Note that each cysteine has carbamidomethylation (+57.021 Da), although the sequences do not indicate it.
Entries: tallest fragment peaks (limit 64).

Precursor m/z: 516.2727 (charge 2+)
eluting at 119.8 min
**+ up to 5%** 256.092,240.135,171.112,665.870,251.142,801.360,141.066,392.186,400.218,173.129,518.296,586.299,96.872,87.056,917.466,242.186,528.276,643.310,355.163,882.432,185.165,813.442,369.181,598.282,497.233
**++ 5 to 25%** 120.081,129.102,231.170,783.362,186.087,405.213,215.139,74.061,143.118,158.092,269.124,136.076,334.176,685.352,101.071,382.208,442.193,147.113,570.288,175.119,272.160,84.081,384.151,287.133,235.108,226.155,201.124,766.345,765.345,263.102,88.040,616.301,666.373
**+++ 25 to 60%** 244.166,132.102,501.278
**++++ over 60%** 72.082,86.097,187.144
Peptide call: NATIQDGTVI
Reliability: firm
Could also be: none
PTMs: none
Chemical formula: C43H74N12O17
Calculated mass: 1030.5295 Da
Explained intensity: 57%
Backbone bonds with an ion: 7 of 9
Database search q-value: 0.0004
Order not fixed by the main ion series: N1-A2, G7-T8
Peaks accounted for:
72.082,immonium V
74.061,immonium T
86.097,immonium L/I
87.056,a1
88.040,immonium D
101.071,immonium Q
132.102,y1
158.092,a2
173.129,internal-TV-CO
186.087,b2
187.144,internal-TI-CO
201.124,internal-TV
215.139,internal-TI
231.170,y2
269.124,b3-H2O
287.133,b3
382.208,b4-H2O
400.218,b4
528.276,b5
643.310,b6
783.362,b8-H2O
882.432,b9-H2O

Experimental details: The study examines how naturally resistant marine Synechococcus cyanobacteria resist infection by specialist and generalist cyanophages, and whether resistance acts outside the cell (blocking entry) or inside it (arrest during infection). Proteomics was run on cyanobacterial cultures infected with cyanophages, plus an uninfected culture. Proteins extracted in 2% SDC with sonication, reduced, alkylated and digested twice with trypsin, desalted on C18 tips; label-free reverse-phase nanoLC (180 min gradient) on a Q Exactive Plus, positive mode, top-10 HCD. The sample: organism: Synechococcus; treatment: cyanophage infection. Protein cleavage by trypsin. The experiment used HCD for fragmentation.